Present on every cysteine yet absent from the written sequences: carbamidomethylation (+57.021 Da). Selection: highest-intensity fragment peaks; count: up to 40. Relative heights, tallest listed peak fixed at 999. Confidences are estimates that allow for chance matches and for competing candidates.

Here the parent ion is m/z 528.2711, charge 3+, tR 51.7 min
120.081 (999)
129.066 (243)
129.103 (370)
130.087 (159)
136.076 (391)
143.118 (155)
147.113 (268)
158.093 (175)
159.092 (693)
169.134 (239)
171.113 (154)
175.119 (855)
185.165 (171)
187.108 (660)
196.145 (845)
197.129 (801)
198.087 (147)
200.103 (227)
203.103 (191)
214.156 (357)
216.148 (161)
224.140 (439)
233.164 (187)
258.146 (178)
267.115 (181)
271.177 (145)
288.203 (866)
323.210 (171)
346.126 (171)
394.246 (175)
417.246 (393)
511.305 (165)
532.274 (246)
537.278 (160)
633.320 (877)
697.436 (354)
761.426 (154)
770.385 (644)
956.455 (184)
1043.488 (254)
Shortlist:
- QLVAQSWHTDEIR | 0.99
Mods: none
Chemical formula: C69H107N21O22
Calculated monoisotopic mass: 1581.7900 Da
Matched intensity: 51%
Source protein: Phosphoenolpyruvate carboxylase (ppc, B4F183)
Residues: 179-191
Precursor neutral mass: 1581.791 Da
Fragment assignments: 143.118 internal VA-CO; 158.093 y1-NH3; 159.092 immonium W; 171.113 internal VA; 175.119 y1; 200.103 internal AQ; 214.156 a2; 224.140 b2-H2O; 271.177 y2-NH3; 288.203 y2; 323.210 b3-H2O; 346.126 internal TDE; 394.246 b4-H2O; 417.246 y3; 532.274 y4; 633.320 y5; 770.385 y6; 956.455 y7; 1043.488 y8

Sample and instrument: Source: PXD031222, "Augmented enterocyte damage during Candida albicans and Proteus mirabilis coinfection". The study covers Candida albicans and Proteus mirabilis HI4320. The sample: strain: HI4320; medium: KBM cell culture medium; treatment: none (unconditioned medium); time: 5 h. The peptides result from digestion with trypsin. Acquisition was done on Q Exactive HF.